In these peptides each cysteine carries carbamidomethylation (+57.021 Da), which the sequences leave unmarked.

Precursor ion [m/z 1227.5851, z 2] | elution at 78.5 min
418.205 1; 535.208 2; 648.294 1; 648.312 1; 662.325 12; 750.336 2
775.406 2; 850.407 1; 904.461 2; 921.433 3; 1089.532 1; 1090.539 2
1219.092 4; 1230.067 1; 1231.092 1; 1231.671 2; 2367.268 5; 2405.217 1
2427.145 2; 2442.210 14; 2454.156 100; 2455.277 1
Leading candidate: YNQEITTAGGESLWELPFADGR
Estimated confidence: fairly confident
Molecular formula: C109H160N28O37 | Species: Flavobacterium johnsoniae | Measured neutral mass: 2453.156 Da | Order taken from the database: Y1-E4, G9-L13, P17-F18, A19-R22
Peak annotations:
418.21	y4+
662.33	y6+
775.41	y7+
904.46	y8+
1090.54	y9+
535.21	b4+
648.29	b5+
850.41	b7+
921.43	b8+
1219.09	p-NH3++
2454.16	p+

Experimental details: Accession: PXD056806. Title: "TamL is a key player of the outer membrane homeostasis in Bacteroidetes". The material is from Flavobacterium johnsoniae. The study asks what the TamA-like lipoprotein TamL does in the Bacteroidota Flavobacterium johnsoniae, using an IPTG-controlled TamL depletion strain. Cells were grown with IPTG (TamL expressed) or without it (TamL depleted), and outer membrane fractions and outer membrane vesicles were compared by label-free proteomics, with lipidomics and pull-downs as further analyses. Enzyme: trypsin. MS/MS acquired on timsTOF Pro.